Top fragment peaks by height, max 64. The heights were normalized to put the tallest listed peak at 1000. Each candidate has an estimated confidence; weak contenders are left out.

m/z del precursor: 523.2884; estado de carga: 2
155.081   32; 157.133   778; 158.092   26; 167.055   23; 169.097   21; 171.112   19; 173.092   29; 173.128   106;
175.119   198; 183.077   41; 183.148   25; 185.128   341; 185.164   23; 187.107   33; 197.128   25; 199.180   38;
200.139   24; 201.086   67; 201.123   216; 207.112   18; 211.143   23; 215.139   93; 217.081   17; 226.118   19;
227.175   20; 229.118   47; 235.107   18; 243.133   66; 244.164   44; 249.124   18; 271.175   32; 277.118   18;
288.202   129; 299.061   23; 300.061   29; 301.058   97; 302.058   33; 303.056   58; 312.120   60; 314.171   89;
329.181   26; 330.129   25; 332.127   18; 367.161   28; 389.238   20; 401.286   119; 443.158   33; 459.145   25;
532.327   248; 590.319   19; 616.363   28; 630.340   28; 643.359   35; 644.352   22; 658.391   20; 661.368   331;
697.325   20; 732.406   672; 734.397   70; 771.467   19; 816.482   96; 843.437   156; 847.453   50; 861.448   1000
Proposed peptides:
1. ALEAEMLLR 0.99
Calculated monoisotopic mass: 1044.5638 Da
Precursor error: -1.5 ppm
Backbone bonds with an ion: 7 of 8
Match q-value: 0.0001
Measured neutral mass: 1044.562 Da
Order not fixed by the main ion series: A1-L2
Peaks accounted for: 157.133 [a2]; 158.092 [y1-NH3]; 173.092 [internal-EA-CO]; 175.119 [y1]; 183.077 [internal-EA-H2O]; 185.128 [b2]; 199.180 [internal-LL-CO]; 201.086 [internal-EA]; 215.139 [internal-LE-CO]; 227.175 [internal-LL]; 243.133 [internal-LE]; 271.175 [y2-NH3]; 288.202 [y2]; 312.120 [internal-EAE-H2O]; 314.171 [b3]; 330.129 [internal-EAE]; 332.127 [internal-AEM]; 401.286 [y3]; 532.327 [y4]; 643.359 [y5-H2O]; 661.368 [y5]; 732.406 [y6]; 843.437 [y7-H2O]; 861.448 [y7]

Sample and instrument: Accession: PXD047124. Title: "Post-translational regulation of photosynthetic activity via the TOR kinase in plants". Material from Nicotiana benthamiana was analysed. Experimental condition: material: leaf; treatment: biotin labelling; extract: streptavidin enrichment of biotinylated proteins. Digestion was done with trypsin. Peptides were fragmented with HCD and the spectra were recorded on Q Exactive.